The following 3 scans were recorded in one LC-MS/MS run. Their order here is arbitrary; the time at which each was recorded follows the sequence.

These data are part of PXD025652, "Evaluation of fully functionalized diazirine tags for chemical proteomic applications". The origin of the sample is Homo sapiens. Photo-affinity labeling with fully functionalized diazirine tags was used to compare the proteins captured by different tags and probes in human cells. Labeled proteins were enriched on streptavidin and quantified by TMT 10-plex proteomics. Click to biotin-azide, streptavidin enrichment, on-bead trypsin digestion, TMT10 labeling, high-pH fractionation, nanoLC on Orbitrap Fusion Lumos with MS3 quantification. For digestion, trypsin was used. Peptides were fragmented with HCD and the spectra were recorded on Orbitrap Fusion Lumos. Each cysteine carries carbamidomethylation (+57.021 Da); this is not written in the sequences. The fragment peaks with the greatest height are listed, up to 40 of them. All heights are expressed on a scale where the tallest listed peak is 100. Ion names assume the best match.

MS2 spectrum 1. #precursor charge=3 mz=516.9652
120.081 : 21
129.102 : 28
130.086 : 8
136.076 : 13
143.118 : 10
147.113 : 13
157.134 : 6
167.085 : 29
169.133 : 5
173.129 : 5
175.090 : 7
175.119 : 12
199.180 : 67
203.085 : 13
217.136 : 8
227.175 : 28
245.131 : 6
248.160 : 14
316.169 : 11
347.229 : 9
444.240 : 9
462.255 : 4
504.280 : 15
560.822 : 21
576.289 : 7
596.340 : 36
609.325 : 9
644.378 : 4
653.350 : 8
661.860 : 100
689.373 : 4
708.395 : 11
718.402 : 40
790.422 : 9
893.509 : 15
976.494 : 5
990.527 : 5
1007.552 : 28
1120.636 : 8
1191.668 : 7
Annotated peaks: Imm-F = 120.081; y1-H2O = 129.102; y1-NH3 = 130.086; y1 = 147.113; int. MA-CO = 175.090; a2 = 199.180; int. MA = 203.085; int. LM-CO = 217.136; b2 = 227.175; int. LM = 245.131; y2 = 248.160; int. LMA = 316.169; y3 = 347.229; y4 = 462.255; y9^2+ = 504.280; y10^2+ = 560.822; y11^2+ = 596.340; y5 = 609.325; y12-NH3^2+ = 653.350; y12^2+ = 661.860; y6 = 708.395; y13^2+ = 718.402; y8 = 893.509; y9-NH3 = 990.527; y9 = 1007.552; y10 = 1120.636; y11 = 1191.668
Call: ILMAINGKVFDVTK - near certain
Elution time: 46.9 minutes

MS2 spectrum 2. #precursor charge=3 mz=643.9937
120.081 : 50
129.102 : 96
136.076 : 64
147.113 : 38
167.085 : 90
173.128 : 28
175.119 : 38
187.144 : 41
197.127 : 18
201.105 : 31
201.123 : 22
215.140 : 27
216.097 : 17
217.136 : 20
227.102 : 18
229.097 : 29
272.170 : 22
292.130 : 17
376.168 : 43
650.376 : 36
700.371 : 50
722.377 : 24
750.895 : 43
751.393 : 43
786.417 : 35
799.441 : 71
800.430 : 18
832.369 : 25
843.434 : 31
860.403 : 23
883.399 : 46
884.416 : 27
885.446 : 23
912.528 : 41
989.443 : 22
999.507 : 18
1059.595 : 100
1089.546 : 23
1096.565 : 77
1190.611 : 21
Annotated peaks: Imm-Y = 136.076; y1 = 175.119; b2-H2O = 227.102; y5 = 650.376; y11^2+ = 722.377; y12^2+ = 750.895; y12^2+ 13C = 751.393; y13^2+ = 786.417; y14^2+ = 843.434; y15-NH3^2+ = 885.446; y7 = 999.507; y8 = 1096.565
Call: (ac)-TTNAGPLHPYWPQHLR - near certain
Elution time: 45.7 minutes

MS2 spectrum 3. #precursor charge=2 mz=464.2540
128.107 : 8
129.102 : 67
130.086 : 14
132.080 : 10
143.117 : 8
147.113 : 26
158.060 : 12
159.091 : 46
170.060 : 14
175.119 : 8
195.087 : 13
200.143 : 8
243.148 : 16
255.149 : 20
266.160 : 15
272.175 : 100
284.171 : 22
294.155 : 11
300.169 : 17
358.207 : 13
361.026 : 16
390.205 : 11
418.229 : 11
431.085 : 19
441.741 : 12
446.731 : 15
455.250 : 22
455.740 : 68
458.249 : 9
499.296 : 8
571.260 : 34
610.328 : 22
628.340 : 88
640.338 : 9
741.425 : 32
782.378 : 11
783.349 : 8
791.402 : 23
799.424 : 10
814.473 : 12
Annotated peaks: y1-H2O = 129.102; y1-NH3 = 130.086; y1 = 147.113; Imm-W = 159.091; y2-H2O = 266.160; a2 = 272.175; y2 = 284.171; b2 = 300.169; parent-H2O^2+ = 455.250; parent-NH3^2+ = 455.740; y4 = 499.296; y5-H2O = 610.328; y5 = 628.340; y6 = 741.425
Call: WIESKHK - near certain
Likely also present: HGVYNPNK (2+), giving b2 = 195.087; b3 = 294.155; y3 = 358.207; b5 = 571.260; y7 = 791.402
Elution time: 18.9 minutes